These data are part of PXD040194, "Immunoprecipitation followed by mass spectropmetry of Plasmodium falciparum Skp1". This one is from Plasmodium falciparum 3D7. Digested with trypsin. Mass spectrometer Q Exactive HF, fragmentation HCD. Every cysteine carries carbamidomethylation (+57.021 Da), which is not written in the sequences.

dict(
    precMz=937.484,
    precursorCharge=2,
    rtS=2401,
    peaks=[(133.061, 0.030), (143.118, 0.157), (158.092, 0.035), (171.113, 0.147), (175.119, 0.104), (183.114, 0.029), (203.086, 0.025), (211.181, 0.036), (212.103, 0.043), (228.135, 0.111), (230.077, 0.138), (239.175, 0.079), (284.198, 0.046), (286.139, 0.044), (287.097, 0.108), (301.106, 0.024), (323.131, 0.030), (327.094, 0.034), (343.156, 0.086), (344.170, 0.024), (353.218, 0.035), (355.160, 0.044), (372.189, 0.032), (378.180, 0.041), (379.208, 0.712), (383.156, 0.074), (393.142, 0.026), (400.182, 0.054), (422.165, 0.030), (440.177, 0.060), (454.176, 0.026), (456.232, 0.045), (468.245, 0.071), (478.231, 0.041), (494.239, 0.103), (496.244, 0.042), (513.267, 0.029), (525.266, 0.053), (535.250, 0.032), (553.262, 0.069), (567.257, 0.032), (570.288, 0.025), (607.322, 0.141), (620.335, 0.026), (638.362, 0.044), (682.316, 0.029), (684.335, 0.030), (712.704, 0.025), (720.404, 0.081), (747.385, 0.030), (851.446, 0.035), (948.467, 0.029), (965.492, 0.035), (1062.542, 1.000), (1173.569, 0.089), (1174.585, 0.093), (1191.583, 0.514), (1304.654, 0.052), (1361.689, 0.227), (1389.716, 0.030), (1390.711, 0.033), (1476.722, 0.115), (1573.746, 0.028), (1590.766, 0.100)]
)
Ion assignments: 175.119 -> y1 +R, 379.208 -> y3 +GF, 494.239 -> y4 +D, 607.322 -> y5 +I, 720.404 -> y6 +I, 851.446 -> y7 +M, 965.492 -> y8 +N, 1062.542 -> y9 +P, 1191.583 -> y10 +E, 1304.654 -> y11 +I, 1361.689 -> y12 +G, 1476.722 -> y13 +D, 1590.766 -> y14 +N, 171.113 -> b2 +GL, 284.198 -> b3 +L, 513.267 -> b5 +ND, 570.288 -> b6 +G, 158.092 -> y1-NH3, 948.467 -> y8-NH3, 1173.569 -> y10-H2O, 1573.746 -> y14-NH3, 496.244 -> b5-NH3, 553.262 -> b6-NH3, 143.118 -> a2, 212.103 -> PN internal, 228.135 -> LN internal, 230.077 -> ND internal, 286.139 -> DGI internal, 287.097 -> NDG internal, 400.182 -> LNDG internal, 456.232 -> PNMI internal, 684.335 -> PNMIID internal
Peptide call: GLLNDGIEPNMIIDGFR
Posterior probability: 0.90
Modifications: none
Chemical formula: C82H132N22O26S
Calculated mass: 1872.9404 Da
Backbone bonds with an ion: 14 of 16
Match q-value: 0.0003
Source protein: T-complex protein 1 subunit eta (MAL3P3.6, O77323)
Protein's organism: Plasmodium falciparum
Order not fixed by the main ion series: G1-L2, G15-F16